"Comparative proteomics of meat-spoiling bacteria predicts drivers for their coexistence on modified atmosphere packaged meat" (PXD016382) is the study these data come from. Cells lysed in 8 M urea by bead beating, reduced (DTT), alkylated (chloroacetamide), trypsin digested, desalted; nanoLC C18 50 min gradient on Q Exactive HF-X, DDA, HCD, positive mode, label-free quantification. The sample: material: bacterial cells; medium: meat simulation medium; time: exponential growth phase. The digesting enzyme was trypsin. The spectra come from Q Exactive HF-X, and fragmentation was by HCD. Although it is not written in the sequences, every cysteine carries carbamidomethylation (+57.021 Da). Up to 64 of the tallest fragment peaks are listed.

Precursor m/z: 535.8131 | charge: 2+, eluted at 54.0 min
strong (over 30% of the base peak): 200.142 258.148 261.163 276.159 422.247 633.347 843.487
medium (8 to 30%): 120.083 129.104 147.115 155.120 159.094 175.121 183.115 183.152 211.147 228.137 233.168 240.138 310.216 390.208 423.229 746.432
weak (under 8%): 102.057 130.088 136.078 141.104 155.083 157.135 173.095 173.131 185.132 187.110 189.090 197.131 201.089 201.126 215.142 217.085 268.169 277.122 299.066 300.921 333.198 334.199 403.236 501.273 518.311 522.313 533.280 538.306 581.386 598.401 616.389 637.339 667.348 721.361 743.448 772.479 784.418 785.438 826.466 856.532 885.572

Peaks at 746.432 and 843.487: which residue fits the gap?
Difference 97.055, in line with proline (P) (residue mass 97.053).

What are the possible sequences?
NIPLVMLDR
Assignment confidence: near certain, 98%

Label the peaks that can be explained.
* 175.12 = y1
* 183.15 = int. IP-CO
* 200.14 = a2
* 211.15 = int. IP
* 228.14 = b2
* 310.22 = int. PLV
* 403.24 = y3
* 422.25 = y7++
* 633.35 = y5
* 746.43 = y6
* 826.47 = y7-NH3
* 843.49 = y7

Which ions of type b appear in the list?
b2.

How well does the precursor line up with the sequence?
The error is +15.2 ppm relative to the theoretical m/z of 535.8050.

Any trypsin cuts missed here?
The peptide contains none.